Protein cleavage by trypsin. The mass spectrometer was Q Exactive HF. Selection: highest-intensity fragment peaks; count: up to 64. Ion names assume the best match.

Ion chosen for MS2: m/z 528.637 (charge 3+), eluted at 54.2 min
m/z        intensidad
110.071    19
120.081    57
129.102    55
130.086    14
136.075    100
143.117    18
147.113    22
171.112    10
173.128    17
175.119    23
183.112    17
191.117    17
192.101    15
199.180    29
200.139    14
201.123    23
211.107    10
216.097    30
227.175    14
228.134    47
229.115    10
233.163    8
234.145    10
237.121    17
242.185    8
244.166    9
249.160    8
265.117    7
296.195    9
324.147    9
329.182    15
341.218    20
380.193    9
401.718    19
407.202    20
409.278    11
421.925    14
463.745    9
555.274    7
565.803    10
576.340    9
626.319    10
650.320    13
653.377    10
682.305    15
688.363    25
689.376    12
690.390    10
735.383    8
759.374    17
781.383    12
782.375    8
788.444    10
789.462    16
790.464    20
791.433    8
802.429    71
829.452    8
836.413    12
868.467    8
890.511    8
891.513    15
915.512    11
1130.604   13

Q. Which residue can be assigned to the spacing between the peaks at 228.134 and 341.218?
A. gap=113.084; residue=leucine or isoleucine (L/I); residue mass=113.084

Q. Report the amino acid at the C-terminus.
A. K = lysine.

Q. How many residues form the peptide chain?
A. 14 residues in total.

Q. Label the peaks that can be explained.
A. 129.102 = y1-H2O; 130.086 = y1-NH3; 147.113 = y1; 200.139 = a2; 211.107 = b2-NH3; 228.134 = b2; 329.182 = ISQ internal; 341.218 = b3; 401.718 = y7²⁺; 555.274 = PEAEK internal; 565.803 = y10²⁺; 802.429 = y7; 915.512 = y8; 1130.604 = y10

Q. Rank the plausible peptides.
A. LNLISQLPEAEKTK (confident, 99%)